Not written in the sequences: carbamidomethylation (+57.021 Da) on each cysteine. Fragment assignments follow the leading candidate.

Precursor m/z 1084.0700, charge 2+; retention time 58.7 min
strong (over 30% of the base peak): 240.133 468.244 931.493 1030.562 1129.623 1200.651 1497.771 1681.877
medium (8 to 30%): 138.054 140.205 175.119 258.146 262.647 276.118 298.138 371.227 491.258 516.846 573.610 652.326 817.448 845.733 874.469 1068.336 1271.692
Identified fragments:
y1: 175.119
y4: 491.258
y7: 817.448
y8: 874.469
y9: 931.493
y10: 1030.562
y11: 1129.623
y12: 1200.651
y13: 1271.692
y17: 1681.877
b3: 258.146
b4: 371.227
b3-H2O: 240.133
b5-H2O: 468.244
b7-H2O: 652.326
internal PEA: 298.138
Rank 1: GSILDPSPEAAVVGGNVLTSQR
Confidence: 99%
Competing matches: -
Mods: none
Backbone bonds with an ion: 12 of 21
From protein: 5-oxoprolinase (OPLAH, O14841)
Precursor neutral mass: 2166.125 Da

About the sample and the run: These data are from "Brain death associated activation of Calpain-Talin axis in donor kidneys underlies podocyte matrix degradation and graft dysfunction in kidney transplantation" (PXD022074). Source organism: Homo sapiens. Recorded for this sample: run type: fraction series; material: kidney cortex biopsy, pooled; fraction: gel slice 06. Enzyme used for proteolysis: trypsin. Data were collected on Q Exactive HF.